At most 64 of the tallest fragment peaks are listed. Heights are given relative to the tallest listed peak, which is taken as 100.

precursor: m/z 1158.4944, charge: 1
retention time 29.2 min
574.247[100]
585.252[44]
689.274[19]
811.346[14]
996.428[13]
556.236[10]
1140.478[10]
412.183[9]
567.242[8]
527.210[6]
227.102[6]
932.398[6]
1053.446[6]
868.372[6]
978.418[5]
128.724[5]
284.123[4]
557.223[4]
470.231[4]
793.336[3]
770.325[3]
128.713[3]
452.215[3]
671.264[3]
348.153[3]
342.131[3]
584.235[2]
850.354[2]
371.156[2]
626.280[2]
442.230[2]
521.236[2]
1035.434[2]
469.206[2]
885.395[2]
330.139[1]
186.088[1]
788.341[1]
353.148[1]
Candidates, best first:
#1 PEGSVDPEGQGS | near certain, 99%
Modified residues: none | Elemental formula: C46H71N13O22 | Calculated monoisotopic mass: 1157.4837 Da | Error: +3.0 ppm | Matched intensity: 92% | Bonds covered: 9 of 11 | Protein: Histone-binding protein RBBP4 (RBBP4, Q09028) | Location: 414-425 | Observed mass: 1157.487 Da | Residues whose order the peaks leave open: P1-E2, P7-E8
Fragment annotation:
- y4, 348.153
- y6 +PE, 574.247
- y7 +D, 689.274
- y8 +V, 788.341
- y10 +GS, 932.398
- b2 +PE, 227.102
- b3 +G, 284.123
- b4 +S, 371.156
- b5 +V, 470.231
- b6 +D, 585.252
- b8 +PE, 811.346
- b9 +G, 868.372
- b10 +Q, 996.428
- b11 +G, 1053.446
- y4-H2O, 330.139
- y6-H2O, 556.236
- y6-NH3, 557.223
- y7-H2O, 671.264
- y8-H2O, 770.325
- b6-H2O, 567.242
- b8-H2O, 793.336
- b9-H2O, 850.354
- b10-H2O, 978.418
- b11-H2O, 1035.434
- a5, 442.230
- parent-H2O, 1140.478
- internal-GQ, 186.088
- internal-DPE, 342.131
- internal-PEGQ, 412.183
- internal-PEGQG, 469.206

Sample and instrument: In terms of species, the sample is from Homo sapiens. Recorded for this sample: strain: HMy2.C1R transfected with HLA-B*40:02; material: B lymphoblastoid cells; extract: HLA class I-bound peptides (W6/32 immunoaffinity, acid elution). Peptides analyzed as is, no protease digest. These are HCD spectra acquired on Q Exactive.